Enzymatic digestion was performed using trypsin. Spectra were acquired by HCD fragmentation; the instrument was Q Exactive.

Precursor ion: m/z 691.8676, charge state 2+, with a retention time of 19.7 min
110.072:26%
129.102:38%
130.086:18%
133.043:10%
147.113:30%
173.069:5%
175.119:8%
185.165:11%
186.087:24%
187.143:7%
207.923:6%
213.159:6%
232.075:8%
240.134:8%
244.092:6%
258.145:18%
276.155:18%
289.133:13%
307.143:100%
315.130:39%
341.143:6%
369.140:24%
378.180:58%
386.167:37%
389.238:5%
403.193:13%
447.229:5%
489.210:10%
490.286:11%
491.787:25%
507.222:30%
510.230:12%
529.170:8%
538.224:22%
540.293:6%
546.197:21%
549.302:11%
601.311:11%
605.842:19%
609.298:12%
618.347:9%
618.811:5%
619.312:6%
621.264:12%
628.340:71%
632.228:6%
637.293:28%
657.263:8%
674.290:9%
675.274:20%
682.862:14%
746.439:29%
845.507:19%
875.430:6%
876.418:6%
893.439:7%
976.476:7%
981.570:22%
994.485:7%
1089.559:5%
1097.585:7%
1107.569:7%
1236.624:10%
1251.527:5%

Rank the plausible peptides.
1) GDIDHVKQTLEK | almost certain, 99%

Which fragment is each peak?
y1 = 147.113, y2 = 276.155, y3 = 389.238, y4 = 490.286, y5 = 618.347, y6 = 746.439, y7 = 845.507, y8++ = 491.787, y9 = 1097.585, y9++ = 549.302, y10++ = 605.842, b5 = 538.224, b6 = 637.293, b8 = 893.439, b8++ = 447.229, b9 = 994.485, b10 = 1107.569, b11 = 1236.624, b11++ = 618.811, y1-H2O = 129.102, y1-NH3 = 130.086, y5-NH3 = 601.311, y9-H2O++ = 540.293, b8-H2O = 875.430, b8-NH3 = 876.418, b9-H2O = 976.476, b10-H2O = 1089.559, a3 = 258.145, a5 = 510.230, a6 = 609.298, prec-H2O++ = 682.862, immonium H = 110.072, b11++ M+1 = 619.312

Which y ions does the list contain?
y1, y2, y3, y4, y5, y6, y7, y8, y9 and y10.

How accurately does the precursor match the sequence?
Computed m/z 691.8673, giving +0.4 ppm error.

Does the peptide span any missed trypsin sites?
1; cleavage was missed after K7.

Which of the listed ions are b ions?
b5, b6, b8, b9, b10 and b11.